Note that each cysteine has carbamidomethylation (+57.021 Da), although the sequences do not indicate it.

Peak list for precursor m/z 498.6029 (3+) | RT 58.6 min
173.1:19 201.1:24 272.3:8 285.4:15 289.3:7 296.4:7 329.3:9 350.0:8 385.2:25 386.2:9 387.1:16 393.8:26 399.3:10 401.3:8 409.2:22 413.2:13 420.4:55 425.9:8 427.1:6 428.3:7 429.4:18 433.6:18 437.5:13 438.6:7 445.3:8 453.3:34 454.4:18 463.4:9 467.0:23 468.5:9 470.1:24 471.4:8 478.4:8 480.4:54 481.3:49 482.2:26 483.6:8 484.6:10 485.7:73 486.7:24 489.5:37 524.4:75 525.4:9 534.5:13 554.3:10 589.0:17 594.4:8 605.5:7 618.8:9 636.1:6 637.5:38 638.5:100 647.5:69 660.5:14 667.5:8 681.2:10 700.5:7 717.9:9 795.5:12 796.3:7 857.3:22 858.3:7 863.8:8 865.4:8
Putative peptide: TVVSQLASALDFSR
Est. probability: 99%
Other possibilities: -
PTMs: none
Precursor mass error: -1.1 ppm
Bonds covered: 9 of 13
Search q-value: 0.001
Source protein: Pyruvate decarboxylase (HYQ45_000063, A0A8I3A1V8)
Order not shown by the fragments: T1-V2, V3-S4, Q5-L6, F12-S13
What each peak is: 173.1: a2, 201.1: b2, 387.1: b4, 393.8: b8++, 409.2: y3, 420.4: b9-H2O++, 429.4: b9++, 433.6: y8++, 485.7: b10++, 524.4: y4, 525.4: y4 13C, 534.5: b11-H2O++, 554.3: y10++, 637.5: y5, 647.5: y12++, 660.5: b13++, 795.5: y7, 857.3: b9, 858.3: b9 13C

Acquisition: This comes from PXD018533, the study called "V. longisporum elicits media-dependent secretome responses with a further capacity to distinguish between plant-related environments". The specimen is from Verticillium longisporum. Sample details: strain: Vl43; material: culture supernatant (exoproteome); medium: simulated xylem medium; time: 4 days in test medium after 4 days pre-culture. Cleaved with trypsin. Instrument = LTQ Orbitrap Velos; fragmentation = CID. Fragments were measured at unit resolution, so match them within 0.5 m/z.